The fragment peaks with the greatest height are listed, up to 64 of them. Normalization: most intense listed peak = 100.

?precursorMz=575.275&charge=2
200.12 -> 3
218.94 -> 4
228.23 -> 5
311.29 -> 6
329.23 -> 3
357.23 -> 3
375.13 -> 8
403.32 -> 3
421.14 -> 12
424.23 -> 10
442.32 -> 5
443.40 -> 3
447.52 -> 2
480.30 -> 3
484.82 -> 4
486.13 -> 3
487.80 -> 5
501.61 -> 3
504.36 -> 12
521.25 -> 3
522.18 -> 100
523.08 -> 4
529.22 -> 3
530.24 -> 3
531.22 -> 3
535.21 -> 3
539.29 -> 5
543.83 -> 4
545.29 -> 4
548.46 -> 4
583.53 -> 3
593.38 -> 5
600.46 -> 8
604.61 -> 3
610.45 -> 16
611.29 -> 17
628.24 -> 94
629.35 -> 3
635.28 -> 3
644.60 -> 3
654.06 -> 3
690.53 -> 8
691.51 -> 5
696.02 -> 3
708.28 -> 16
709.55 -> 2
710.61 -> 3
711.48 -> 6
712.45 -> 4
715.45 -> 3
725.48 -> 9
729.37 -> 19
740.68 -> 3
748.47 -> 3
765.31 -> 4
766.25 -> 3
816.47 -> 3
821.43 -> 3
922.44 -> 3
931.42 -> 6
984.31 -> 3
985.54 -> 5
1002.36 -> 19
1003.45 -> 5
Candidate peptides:
1. NLTLWTSDAE, 99%
PTMs: none; Elemental formula: C50H76N12O19; Calculated mass: 1148.5350 Da; Intensity explained: 66%; Cleavages seen: 8 of 9; Precursor neutral mass: 1148.535 Da; Residues the ladder does not order: N1-L2
Peaks accounted for:
421.14 → y4+
522.18 → y5+
708.28 → y6+
821.43 → y7+
922.44 → y8+
228.23 → b2+
329.23 → b3+
442.32 → b4+
628.24 → b5+
729.37 → b6+
816.47 → b7+
931.42 → b8+
1002.36 → b9+
424.23 → b4-H2O+
610.45 → b5-H2O+
611.29 → b5-NH3+
200.12 → a2+
523.08 → y5+ isotope
629.35 → b5+ isotope
1003.45 → b9+ isotope

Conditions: The biological material was derived from Schizosaccharomyces pombe OY26. Sample details: strain: oy26; material: whole cell lysate; extract: in-gel digest with GluC. The sample was digested using Glu-C. Mass spectrometer LTQ Orbitrap Elite, fragmentation CID. Fragments were measured at unit resolution, so match them within 0.5 m/z.